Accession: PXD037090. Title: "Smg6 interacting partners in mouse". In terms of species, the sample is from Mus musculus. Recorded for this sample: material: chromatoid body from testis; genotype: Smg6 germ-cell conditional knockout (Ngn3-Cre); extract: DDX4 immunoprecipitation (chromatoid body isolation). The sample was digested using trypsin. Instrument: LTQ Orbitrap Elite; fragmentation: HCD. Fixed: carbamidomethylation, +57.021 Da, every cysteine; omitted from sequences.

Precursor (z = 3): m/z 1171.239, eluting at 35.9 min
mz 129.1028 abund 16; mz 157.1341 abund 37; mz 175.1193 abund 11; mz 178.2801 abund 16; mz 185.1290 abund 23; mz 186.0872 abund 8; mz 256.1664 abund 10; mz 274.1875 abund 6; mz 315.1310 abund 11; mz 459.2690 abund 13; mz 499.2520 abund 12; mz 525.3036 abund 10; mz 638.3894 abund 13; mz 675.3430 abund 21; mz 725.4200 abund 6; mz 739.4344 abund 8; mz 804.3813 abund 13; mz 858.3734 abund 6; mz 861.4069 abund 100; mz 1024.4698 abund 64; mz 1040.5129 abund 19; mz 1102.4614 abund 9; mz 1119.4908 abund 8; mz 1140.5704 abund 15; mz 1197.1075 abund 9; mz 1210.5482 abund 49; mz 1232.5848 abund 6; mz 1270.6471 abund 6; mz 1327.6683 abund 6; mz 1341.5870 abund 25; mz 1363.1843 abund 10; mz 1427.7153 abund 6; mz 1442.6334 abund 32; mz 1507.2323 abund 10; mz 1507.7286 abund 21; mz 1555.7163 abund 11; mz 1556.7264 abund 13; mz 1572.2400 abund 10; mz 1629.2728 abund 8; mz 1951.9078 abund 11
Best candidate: AIANECQANFISIKGPELLTMW(ox)FGESEANVR
Probability: 75%
Could also be: AIANECQANFISIKGPELLTM(ox)WFGESEANVR - 20%
From protein: Transitional endoplasmic reticulum ATPase (Vcp, Q01853); Position in protein: 530-560; Species: Mus musculus; Neutral mass: 3510.695 Da
Identified fragments under the best match:
ion	m/z
y8	861.41
y10	1210.55
a2	157.13
y12	1442.63
y11	1341.59
b2	185.13
y26++ M+1	1507.73
y6	675.34
y18++	1040.51
y20++	1140.57
y7	804.38
y4	459.27
y13 M+1	1556.73
b5	499.25
y17	1951.91
ANE internal	315.13
y13	1555.72
y1	175.12
y26++	1507.23
y24++	1363.18
b3	256.17
b10-NH3	1102.46
y21++	1197.11
AN internal	186.09
b10	1119.49
b8	858.37
b11	1232.58
y22++	1270.65
y23++	1327.67
y2	274.19